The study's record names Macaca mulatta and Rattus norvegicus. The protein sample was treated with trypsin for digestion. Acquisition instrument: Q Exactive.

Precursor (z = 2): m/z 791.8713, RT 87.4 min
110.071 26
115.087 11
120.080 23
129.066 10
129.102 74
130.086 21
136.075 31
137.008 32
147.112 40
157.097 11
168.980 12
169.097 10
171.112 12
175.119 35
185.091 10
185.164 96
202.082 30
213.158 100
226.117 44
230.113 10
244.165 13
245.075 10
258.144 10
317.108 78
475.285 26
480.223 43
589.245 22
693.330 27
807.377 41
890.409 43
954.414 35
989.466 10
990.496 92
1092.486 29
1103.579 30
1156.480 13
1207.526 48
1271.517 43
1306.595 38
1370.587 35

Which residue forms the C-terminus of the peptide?
R, arginine.

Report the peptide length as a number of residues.
14 residues.

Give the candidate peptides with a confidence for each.
LVVDCVM[Oxidation]NNVTCTR 0.99

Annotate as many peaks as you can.
213.158 is b2; 185.164 is a2; 480.223 is y4; 1271.517 is y11; 890.409 is b8; 807.377 is y7; 954.414 is y8; 1370.587 is y12; 175.119 is y1; 1092.486 is y10-CH4SO; 693.330 is y6; 1156.480 is y10